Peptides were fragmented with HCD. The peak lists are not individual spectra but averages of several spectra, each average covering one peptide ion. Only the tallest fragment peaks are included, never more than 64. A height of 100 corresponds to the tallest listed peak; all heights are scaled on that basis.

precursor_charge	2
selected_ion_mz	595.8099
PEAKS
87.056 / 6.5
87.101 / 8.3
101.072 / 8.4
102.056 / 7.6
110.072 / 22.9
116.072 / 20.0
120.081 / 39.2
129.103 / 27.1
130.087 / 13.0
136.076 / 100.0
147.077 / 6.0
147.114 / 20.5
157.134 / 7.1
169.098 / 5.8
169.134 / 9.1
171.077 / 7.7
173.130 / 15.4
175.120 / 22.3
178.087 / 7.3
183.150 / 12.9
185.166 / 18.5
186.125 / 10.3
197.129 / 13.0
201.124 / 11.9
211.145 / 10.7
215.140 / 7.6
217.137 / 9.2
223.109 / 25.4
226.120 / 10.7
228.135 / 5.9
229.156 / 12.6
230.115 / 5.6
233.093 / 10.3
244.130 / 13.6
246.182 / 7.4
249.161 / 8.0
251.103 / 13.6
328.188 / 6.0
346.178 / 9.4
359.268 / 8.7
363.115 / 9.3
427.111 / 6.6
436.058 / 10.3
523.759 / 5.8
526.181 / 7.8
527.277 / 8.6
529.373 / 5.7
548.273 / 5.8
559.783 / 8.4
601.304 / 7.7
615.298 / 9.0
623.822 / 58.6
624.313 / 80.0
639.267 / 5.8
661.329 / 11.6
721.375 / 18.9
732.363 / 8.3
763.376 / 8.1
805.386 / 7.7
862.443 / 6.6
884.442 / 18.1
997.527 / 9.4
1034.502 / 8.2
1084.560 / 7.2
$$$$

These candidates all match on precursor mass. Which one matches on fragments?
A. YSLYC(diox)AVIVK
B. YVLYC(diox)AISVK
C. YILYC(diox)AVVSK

Answer A: YSLYC(diox)AVIVK. Matched ions (b and y): 5 for A, 2 for B and 1 for C.

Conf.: 0.99
Identified fragments:
136.076: immonium Y
129.103: y1-H2O
223.109: a2
147.114: y1
251.103: b2
130.087: y1-NH3
229.156: y2-NH3
233.093: b2-H2O
346.178: b3-H2O
359.268: y3
246.182: y2
529.373: y5